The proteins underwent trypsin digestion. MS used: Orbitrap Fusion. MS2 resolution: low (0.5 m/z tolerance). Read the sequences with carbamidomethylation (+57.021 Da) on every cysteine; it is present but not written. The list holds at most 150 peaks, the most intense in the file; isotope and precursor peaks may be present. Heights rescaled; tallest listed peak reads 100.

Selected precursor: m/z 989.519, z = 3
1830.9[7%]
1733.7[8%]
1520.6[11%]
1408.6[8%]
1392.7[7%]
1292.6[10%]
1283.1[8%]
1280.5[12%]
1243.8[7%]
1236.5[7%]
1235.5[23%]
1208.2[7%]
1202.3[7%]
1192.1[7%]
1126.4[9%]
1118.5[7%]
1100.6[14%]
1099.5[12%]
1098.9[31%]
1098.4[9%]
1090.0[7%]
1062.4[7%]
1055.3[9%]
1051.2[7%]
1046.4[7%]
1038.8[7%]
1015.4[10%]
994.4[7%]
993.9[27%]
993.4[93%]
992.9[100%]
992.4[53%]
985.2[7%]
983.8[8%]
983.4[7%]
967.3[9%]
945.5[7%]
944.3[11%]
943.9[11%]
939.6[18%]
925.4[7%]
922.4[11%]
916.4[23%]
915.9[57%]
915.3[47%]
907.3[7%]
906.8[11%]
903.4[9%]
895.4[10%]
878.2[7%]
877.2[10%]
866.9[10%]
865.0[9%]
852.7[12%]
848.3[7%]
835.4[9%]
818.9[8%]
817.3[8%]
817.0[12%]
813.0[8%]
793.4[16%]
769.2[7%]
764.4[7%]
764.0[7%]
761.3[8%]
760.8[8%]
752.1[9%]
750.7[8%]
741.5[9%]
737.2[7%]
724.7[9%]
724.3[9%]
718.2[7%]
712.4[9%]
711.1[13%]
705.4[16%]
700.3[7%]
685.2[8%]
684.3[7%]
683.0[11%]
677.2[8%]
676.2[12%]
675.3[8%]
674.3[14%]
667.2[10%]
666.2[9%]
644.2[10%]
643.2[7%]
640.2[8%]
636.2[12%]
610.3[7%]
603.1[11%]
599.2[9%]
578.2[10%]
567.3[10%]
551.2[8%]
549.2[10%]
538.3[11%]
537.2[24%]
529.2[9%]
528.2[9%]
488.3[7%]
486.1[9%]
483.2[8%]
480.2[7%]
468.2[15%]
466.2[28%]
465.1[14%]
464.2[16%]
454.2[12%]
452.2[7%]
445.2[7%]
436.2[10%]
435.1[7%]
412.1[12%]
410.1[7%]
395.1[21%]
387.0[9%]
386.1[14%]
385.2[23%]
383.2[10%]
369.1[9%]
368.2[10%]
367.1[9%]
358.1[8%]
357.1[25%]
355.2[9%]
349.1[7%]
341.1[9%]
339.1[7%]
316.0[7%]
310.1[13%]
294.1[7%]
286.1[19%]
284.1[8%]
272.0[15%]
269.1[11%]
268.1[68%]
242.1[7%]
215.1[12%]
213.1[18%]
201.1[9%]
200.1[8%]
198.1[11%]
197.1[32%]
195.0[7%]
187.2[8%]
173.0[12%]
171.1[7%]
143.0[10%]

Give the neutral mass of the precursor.
The expression (m/z − 1.00728) × 3 evaluates to 2965.535 Da.

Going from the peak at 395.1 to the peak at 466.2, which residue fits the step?
Gap: 71.1 | Match: alanine (A) | Residue mass: 71.0

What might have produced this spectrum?
LTAVLSGEPDPGPPDIKDELSAQVAATFK (prob. 0.99)

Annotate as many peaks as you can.
- 197.1: b2-H2O
- 215.1: b2
- 268.1: b3-H2O
- 286.1: b3
- 294.1: y2
- 367.1: b4-H2O
- 385.2: b4
- 395.1: y3
- 466.2: y4
- 480.2: b5-H2O
- 537.2: y5
- 538.3: y5 iso1
- 567.3: b6-H2O
- 636.2: y6
- 640.2: y12^2
- 666.2: b14^2
- 724.3: b15^2
- 760.8: y14^2
- 764.4: y7
- 835.4: y8
- 866.9: y16^2
- 915.9: y17^2
- 922.4: y9
- 943.9: y18^2
- 983.4: b10
- 992.9: y19^2
- 1062.4: b11-H2O
- 1098.9: y21^2

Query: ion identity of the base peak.
m/z 992.9: y19^2, the last 19 residues (PGPPDIKDELSAQVAATFK), charge 2+.

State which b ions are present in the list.
b2, b3, b4, b10, b14 and b15.

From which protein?
TPM domain-containing protein (Tery_0033, Q11AC1), residues 177 to 205.